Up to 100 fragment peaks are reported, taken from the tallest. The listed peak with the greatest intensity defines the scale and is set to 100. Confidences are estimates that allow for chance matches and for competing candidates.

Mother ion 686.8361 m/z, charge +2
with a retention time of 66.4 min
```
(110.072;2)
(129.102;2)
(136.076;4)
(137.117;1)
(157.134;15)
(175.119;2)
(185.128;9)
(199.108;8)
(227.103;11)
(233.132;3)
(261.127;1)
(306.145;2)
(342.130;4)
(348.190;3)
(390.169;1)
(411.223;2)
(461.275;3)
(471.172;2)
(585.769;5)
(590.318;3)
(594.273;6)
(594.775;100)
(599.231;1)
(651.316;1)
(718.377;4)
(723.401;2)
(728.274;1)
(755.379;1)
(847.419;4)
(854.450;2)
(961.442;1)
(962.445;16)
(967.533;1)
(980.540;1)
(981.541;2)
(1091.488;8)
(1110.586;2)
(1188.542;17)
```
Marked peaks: 348.190 = y2 +YR[+10.0083], 461.275 = y3 +L, 590.318 = y4 +E, 718.377 = y5 +Q, 847.419 = y6 +E, 962.445 = y7 +D, 1091.488 = y8 +E, 594.775 = y9++ +P, 651.316 = y10++ +L, 185.128 = b2 +AL, 411.223 = b4 +PE, 1188.542 = b10, 585.769 = y9-H2O++, 157.134 = a2, 199.108 = internal PE-CO, 227.103 = internal PE, 342.130 = internal PED, 471.172 = internal PEDE, 599.231 = internal PEDEQ, 728.274 = internal PEDEQE, 136.076 = immonium Y
Potential peptides:
1. ALPEDEQELYR[+10.0083] [99%]
Mods: a heavy SILAC label on R11
Monoisotopic mass: 1371.6546 Da
Precursor error: +2.2 ppm
Share of listed intensity explained: 87%
Bond coverage: 10 of 10
From protein: Signal recognition particle subunit SRP68 (Srp68, Q9VSS2)
Location: 199-209
Observed mass: 1371.658 Da
Order taken from the database: none

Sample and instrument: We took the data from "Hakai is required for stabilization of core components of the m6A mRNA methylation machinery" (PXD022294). The sample under study is from Drosophila melanogaster. Sample conditions: strain: S2R+; material: cells; silac mix: Hakai knockdown (heavy) vs lacZ control knockdown (light), forward. Protease for the digest: trypsin. The mass spectrometer used was Q Exactive Plus, with HCD as the fragmentation method.